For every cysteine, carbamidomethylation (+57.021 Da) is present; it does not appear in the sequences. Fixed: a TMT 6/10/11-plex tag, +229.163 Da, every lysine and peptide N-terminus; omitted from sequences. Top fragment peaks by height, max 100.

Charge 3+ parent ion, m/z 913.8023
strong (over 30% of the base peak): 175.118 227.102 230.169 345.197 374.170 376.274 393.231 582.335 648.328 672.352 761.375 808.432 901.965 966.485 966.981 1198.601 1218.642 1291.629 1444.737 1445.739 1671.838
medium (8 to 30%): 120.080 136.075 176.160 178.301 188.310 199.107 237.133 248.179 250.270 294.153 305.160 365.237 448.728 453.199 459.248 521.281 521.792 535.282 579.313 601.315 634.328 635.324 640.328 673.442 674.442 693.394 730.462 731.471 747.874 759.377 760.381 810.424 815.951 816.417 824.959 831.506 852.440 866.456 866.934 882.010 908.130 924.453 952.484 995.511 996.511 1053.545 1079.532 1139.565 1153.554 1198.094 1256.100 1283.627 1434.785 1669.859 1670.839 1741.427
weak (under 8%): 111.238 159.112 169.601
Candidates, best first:
1. DGGAAASGPRPEPEPLAEPEFIFR: firm, 99%
Formula: C120[13C]4H188N31[15N]O38
Calculated monoisotopic mass: 2738.3867 Da
Backbone bonds with an ion: 14 of 23
Taxon: Mus musculus
Neutral mass: 2738.385 Da
Fragment assignments:
mz,ion
120.080,imm F
175.118,y1+
230.169,tag ion
305.160,y2-NH3+
345.197,b1+
374.170,PEF internal
453.199,PEPE internal
459.248,b3+
535.282,b10++
582.335,y4+
601.315,b5+
648.328,b12++
672.352,b6+
759.377,b7+
761.375,b14++
808.432,y6+
816.417,b8+
866.456,b16++
901.965,b17++
908.130,parent-NH3+++
966.485,b18++
966.981,b18++ iso1
1079.532,b20++
1198.094,y23++
1218.642,y10+
1444.737,y12+
1445.739,y12+ iso1
1670.839,y14+
1671.838,y14+ iso1

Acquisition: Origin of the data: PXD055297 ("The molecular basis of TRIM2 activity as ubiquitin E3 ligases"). Organisms in this study: Homo sapiens and Mus musculus. Conditions of this sample: method: TMT isobaric labelling, high pH reversed-phase fractionation, nanoLC-MS/MS DDA; fraction: fraction 7. Enzymatic digestion was performed using trypsin. Fragmentation was done with HCD.